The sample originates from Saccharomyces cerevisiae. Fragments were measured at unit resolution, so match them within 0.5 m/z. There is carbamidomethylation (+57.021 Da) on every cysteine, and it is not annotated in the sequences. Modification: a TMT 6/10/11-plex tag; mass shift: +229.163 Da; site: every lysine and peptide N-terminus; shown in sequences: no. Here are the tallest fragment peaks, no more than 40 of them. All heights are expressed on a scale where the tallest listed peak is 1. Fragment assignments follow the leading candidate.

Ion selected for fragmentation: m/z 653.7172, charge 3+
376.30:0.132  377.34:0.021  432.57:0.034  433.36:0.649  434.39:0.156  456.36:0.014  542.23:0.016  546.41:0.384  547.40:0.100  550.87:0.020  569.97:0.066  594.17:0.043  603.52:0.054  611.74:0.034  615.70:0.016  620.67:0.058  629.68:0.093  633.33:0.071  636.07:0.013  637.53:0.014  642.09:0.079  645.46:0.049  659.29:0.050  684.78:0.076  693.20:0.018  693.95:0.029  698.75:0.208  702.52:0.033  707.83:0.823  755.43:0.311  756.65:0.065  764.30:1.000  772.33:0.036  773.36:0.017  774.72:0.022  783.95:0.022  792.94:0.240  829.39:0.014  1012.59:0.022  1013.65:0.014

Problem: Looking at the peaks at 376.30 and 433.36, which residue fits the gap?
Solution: The observed gap, 57.06, agrees with the residue mass of glycine (G), 57.02.

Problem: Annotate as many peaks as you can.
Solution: y1 +K at 376.30 | y2 +G at 433.36 | y3 +I at 546.41 | y4 +V at 645.46 | y5 +G at 702.52 | b2 +IL at 456.36 | b5 +LDA at 755.43 | b7 +PC at 1012.59 | b12^2 at 707.83 | b13^2 +I at 764.30 | b9-18^2 at 569.97 | b10^2 or y11-18^2 at 629.68 | y1 M+1 at 377.34 | y2 M+1 at 434.39 | y3 M+1 at 547.40 | b7 M+1 at 1013.65

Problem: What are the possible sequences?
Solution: {"ILLDAPCSGTGVIGK": "99%"}

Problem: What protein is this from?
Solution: 25S rRNA (cytosine(2870)-C(5))-methyltransferase (NOP2, P40991), residues 418 to 432.

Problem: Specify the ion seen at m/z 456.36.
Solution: Peak m/z 456.36 -> b2: the first 2 residues (IL), charge 1+.